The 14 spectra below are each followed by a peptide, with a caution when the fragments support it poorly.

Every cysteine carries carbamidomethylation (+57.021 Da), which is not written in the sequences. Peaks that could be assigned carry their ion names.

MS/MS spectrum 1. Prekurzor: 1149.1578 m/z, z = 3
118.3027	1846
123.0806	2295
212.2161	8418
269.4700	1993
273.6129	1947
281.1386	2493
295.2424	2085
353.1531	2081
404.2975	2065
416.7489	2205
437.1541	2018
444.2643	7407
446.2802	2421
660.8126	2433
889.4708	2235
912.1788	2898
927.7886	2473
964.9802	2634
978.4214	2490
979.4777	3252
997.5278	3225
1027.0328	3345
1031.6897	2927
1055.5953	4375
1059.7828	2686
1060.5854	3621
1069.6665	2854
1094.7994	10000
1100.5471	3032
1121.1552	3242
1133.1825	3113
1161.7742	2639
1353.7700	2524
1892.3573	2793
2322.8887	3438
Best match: unidentified

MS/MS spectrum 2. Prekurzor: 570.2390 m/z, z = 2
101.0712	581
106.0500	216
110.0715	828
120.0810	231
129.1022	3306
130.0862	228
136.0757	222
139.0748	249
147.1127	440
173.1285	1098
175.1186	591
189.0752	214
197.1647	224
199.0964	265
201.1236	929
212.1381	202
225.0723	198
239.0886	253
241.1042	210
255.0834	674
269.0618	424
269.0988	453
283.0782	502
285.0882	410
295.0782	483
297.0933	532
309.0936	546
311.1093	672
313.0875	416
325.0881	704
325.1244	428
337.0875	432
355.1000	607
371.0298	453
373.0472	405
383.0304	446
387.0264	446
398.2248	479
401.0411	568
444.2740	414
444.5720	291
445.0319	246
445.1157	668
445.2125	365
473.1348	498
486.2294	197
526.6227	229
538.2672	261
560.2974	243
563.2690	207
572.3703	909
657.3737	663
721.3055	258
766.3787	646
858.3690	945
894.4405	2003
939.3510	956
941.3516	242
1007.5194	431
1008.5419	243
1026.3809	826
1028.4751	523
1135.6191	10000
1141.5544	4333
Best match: no peptide assigned

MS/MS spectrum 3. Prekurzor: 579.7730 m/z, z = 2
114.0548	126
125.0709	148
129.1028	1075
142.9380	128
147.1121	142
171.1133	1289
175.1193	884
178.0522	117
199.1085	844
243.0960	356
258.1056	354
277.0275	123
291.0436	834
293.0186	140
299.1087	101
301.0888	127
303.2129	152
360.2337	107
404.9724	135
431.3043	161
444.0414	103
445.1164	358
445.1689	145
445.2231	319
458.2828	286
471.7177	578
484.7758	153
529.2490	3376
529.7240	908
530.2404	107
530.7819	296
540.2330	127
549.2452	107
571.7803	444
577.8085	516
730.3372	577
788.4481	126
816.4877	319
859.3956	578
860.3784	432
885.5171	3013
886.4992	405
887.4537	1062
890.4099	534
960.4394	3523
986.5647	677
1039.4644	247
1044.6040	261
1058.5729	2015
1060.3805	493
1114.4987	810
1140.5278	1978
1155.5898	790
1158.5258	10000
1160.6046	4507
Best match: none found

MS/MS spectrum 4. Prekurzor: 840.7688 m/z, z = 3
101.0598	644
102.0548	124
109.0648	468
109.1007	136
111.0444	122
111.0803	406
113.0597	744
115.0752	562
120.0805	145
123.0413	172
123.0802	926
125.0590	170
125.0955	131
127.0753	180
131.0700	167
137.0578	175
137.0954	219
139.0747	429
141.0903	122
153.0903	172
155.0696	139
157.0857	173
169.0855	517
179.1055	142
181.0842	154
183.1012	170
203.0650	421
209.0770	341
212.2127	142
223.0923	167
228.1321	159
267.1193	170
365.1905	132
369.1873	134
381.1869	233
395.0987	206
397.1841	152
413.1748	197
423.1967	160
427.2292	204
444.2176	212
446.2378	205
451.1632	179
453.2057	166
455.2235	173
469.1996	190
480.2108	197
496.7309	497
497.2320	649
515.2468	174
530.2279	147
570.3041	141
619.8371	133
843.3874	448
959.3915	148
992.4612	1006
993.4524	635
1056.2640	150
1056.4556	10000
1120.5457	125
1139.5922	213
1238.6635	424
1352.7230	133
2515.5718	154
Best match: no peptide assigned

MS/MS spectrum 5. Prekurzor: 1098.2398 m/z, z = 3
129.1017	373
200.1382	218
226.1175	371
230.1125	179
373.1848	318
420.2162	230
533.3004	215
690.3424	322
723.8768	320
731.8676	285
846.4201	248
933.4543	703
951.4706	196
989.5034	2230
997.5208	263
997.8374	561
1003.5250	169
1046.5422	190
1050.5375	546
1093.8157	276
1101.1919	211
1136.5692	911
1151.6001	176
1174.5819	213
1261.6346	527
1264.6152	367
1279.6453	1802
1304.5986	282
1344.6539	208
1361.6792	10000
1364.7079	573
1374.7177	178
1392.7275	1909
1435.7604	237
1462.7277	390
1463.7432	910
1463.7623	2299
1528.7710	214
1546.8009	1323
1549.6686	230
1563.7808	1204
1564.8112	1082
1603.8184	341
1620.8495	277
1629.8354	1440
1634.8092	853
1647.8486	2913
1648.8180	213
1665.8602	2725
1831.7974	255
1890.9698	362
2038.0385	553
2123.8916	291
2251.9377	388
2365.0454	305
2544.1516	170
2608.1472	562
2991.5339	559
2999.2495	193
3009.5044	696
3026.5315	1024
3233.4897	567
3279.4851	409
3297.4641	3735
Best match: not identified

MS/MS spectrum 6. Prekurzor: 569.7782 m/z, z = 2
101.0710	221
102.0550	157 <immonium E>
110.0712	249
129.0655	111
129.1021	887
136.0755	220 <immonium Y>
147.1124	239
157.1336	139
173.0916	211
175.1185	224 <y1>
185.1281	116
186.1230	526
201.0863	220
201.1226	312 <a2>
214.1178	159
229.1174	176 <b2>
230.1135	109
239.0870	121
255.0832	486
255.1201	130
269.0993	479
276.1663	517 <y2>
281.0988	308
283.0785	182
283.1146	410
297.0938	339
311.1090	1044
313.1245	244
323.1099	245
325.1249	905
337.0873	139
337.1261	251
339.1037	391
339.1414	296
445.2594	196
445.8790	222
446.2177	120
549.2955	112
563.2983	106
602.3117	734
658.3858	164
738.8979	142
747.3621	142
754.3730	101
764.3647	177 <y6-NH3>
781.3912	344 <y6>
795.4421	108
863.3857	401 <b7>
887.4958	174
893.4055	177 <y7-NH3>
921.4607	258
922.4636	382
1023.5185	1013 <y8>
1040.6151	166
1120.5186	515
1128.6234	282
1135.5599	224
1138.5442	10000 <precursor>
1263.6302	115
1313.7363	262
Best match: DLEGYRETR [leaning]

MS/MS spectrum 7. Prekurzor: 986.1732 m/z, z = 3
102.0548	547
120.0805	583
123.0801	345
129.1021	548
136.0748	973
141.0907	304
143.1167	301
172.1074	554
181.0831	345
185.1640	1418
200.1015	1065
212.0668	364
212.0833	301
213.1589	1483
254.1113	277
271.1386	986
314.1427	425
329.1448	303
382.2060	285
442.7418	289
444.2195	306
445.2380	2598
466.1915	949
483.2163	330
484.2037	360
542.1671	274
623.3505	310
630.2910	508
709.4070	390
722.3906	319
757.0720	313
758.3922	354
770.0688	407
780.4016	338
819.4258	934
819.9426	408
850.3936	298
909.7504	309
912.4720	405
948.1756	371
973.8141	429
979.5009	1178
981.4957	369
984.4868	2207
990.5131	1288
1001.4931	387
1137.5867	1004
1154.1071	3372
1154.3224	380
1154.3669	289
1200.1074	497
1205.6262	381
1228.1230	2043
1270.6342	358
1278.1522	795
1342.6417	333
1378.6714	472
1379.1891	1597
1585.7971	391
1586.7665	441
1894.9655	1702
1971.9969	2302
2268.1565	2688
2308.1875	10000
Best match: no reliable match

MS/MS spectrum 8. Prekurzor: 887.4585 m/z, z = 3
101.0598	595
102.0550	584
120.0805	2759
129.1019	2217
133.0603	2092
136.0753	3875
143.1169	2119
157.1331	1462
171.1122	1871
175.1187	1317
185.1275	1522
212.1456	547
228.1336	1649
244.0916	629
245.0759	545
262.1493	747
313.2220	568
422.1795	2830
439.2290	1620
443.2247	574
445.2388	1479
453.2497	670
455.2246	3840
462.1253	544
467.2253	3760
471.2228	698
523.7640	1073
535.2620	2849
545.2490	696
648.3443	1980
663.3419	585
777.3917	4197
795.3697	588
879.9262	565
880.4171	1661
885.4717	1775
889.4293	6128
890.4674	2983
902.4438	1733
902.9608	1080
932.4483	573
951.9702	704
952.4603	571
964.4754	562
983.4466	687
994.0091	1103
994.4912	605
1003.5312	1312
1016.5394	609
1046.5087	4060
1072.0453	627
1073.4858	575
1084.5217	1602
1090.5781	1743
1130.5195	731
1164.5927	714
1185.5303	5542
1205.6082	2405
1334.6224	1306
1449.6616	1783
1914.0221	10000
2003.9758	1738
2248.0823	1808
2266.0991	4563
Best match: unidentified

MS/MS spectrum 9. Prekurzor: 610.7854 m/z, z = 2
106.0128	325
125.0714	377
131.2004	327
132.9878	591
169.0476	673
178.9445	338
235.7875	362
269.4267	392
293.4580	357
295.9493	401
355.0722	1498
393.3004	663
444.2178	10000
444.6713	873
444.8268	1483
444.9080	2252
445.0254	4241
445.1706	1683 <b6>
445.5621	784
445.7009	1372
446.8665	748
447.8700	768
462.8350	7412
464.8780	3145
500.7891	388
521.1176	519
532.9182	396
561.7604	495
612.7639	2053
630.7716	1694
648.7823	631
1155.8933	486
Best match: EGSGGGTLHSYR [doubtful]

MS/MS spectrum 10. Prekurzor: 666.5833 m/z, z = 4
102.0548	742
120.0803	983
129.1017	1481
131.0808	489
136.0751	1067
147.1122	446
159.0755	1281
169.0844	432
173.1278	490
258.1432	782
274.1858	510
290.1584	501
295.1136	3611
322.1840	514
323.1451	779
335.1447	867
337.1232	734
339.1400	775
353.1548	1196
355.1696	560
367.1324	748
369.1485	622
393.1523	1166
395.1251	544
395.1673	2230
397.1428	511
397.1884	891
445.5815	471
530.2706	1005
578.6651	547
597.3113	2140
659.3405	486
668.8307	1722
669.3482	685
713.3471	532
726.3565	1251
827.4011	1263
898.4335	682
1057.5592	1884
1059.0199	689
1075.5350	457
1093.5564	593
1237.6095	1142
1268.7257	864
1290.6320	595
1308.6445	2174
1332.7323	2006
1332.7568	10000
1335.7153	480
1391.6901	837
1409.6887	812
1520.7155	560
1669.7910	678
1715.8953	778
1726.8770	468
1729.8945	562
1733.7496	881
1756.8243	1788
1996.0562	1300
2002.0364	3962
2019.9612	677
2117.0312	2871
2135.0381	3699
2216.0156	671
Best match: unidentified

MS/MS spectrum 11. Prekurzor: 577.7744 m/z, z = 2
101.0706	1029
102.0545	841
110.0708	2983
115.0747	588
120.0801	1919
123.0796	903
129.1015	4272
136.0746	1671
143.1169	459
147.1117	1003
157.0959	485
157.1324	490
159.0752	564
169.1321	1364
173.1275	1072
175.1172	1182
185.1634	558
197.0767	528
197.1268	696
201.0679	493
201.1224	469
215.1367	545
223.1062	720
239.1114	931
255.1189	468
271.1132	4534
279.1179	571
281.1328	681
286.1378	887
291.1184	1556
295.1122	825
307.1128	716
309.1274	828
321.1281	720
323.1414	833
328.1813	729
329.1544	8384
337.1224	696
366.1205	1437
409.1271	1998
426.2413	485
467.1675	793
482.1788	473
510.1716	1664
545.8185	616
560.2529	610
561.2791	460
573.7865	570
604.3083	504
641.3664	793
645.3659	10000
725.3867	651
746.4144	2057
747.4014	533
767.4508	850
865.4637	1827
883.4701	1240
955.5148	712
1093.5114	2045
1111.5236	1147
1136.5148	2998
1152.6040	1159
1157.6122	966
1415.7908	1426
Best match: not identified

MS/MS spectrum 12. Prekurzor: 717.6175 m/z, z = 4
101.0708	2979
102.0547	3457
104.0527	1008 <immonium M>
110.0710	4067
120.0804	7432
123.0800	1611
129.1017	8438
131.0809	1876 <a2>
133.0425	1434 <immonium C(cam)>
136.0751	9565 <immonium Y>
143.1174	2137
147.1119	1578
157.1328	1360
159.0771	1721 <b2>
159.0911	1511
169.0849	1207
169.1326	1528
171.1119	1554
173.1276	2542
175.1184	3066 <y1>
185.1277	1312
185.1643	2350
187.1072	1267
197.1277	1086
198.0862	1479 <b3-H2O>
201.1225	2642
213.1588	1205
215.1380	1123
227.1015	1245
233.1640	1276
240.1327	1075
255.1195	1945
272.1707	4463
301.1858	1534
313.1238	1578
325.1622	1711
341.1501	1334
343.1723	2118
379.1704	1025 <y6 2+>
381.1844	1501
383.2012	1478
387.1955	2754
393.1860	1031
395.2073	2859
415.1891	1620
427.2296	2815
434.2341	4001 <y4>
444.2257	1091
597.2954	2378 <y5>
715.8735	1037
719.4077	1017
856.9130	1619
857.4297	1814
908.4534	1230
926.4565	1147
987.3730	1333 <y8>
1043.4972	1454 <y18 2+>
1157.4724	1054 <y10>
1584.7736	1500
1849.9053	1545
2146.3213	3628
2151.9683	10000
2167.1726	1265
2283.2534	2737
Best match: GTGIVSAPVPKKLLM[Oxidation]MAGIDDCYTSAR [tentative]; else GTGIVSAPVPKKLLMM[Oxidation]AGIDDCYTSAR [tentative]
The peaks do not settle the modification site.

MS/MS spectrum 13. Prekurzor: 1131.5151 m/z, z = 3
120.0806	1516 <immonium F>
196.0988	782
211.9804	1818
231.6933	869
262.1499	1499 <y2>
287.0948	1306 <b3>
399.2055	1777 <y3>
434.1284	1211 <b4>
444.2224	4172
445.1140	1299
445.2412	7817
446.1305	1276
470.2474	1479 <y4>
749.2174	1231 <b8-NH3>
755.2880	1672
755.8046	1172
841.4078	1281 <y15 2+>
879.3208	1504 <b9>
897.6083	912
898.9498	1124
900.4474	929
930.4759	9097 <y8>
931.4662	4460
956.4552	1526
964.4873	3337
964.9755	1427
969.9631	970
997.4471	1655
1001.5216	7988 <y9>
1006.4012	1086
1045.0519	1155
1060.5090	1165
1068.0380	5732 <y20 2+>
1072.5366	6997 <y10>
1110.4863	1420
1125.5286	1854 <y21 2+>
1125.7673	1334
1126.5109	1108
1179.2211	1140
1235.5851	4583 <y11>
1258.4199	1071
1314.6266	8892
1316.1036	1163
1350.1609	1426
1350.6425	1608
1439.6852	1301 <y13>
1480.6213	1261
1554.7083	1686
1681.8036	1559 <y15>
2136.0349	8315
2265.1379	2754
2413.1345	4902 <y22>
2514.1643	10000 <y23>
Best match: NGDM[Oxidation]GGM[Oxidation]ALTYDPTAALQNGFYAAPYSIAHSR [fairly confident]
PTMs: oxidation on M4 and oxidation on M7 | Mass error: -0.1 ppm | Stretches of unproven order: N1-D3, G5-L9, P13-L17, Q18-N19, G20-F21, P25-I28, S31-R32

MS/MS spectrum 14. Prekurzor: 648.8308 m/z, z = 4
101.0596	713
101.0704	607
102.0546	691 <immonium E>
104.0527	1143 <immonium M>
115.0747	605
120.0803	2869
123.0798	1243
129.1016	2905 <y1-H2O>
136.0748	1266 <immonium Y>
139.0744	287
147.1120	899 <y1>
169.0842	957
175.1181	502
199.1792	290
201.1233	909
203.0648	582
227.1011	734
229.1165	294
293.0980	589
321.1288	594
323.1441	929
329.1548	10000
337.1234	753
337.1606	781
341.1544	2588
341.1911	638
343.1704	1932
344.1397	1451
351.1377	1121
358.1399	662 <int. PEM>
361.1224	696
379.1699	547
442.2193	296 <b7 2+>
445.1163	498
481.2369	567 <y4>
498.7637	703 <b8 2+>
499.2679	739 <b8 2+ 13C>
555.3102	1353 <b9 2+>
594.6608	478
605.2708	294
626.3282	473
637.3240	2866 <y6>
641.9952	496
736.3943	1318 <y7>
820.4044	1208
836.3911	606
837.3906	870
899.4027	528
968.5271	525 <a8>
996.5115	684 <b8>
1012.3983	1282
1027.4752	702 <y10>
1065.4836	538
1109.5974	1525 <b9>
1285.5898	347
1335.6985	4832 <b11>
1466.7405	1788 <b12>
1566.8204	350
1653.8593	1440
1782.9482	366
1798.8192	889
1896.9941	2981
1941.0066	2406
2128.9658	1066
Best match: THLRDM[Oxidation]IILPEMVGSM[Oxidation]VGVYNGK [fairly confident]
PTMs: oxidation on M6 and oxidation on M16 | Mass error: +1.2 ppm | Stretches of unproven order: T1-I7, P10-E11, G14-M16, G18-V19, Y20-G22

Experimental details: Organisms in this study: Homo sapiens and Mus musculus. Protein digestion was performed with trypsin. Fragments with a clear isotope pattern were recalculated as singly charged ions.